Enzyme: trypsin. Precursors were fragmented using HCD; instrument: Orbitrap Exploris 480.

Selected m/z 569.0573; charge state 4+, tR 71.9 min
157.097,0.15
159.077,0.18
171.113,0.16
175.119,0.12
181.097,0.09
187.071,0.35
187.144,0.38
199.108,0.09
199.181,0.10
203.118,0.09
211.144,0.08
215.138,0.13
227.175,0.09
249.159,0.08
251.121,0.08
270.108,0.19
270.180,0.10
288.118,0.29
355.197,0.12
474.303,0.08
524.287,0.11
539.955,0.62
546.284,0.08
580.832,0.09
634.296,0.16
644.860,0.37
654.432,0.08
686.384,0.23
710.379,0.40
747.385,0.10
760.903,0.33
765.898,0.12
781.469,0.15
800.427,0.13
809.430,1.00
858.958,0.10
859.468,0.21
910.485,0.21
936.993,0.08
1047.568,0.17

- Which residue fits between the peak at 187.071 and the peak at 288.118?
  The spacing of 101.047 matches threonine (T), whose residue mass is 101.048.

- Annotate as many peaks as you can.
  157.097 int GV, 159.077 a2, 171.113 int IG, 175.119 y1, 181.097 int PT-H2O, 187.071 b2, 187.144 int TI-CO, 199.108 int PT, 215.138 int TI, 270.108 b3-H2O, 270.180 int IGV, 288.118 b3, 474.303 y4, 524.287 y9^2+, 539.955 y15^3+, 580.832 y10^2+, 644.860 y12^2+, 710.379 y13^2+, 760.903 y14^2+, 781.469 y7, 800.427 y15-H2O^2+, 809.430 y15^2+, 858.958 y16^2+, 1047.568 y9

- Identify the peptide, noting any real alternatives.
  GETIGVVPTMGALHEGHLSLVR (prob. 99%)

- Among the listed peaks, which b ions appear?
  b2 and b3.